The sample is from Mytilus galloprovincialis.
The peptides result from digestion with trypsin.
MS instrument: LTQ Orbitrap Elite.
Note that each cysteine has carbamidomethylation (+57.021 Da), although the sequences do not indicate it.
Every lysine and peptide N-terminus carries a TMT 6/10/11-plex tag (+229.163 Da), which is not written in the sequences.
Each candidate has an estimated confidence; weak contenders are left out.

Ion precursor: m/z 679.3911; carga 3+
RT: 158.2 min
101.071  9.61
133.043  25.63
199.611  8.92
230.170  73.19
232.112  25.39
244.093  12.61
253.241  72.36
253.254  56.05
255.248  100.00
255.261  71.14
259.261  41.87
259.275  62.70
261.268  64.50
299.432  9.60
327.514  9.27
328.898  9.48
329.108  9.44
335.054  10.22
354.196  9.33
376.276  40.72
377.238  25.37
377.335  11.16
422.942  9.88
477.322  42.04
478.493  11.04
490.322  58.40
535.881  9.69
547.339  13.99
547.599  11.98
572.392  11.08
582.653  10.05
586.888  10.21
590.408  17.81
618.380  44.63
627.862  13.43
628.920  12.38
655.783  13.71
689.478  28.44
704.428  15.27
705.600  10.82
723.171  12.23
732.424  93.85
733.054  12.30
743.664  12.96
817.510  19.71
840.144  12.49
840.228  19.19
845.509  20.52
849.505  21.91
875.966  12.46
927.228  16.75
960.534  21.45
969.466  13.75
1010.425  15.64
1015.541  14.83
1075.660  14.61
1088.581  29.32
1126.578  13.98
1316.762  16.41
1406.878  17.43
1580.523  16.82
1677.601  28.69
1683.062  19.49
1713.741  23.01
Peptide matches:
- FLQNIDQVCVLTK - confident
Chemical formula: C86[13C]8H156N20[15N]2O25S
Calculated monoisotopic mass: 2035.1542 Da
Precursor error: -1.3 ppm
Bond coverage: 11 of 12
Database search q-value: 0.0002
From protein: Large subunit ribosomal protein L37 (MGAL_10B032415, A0A8B6EMQ0)
Organism: Mytilus galloprovincialis
Precursor neutral mass: 2035.151 Da
Peak labels:
mz,ion
101.071,imm Q
133.043,imm C(cam)
230.170,cleaved tag
376.276,y1
377.238,b1
477.322,y2
490.322,b2
572.392,y3-H2O
590.408,y3
618.380,b3
689.478,y4
704.428,a4
732.424,b4
817.510,a5
845.509,b5
849.505,y5
960.534,b6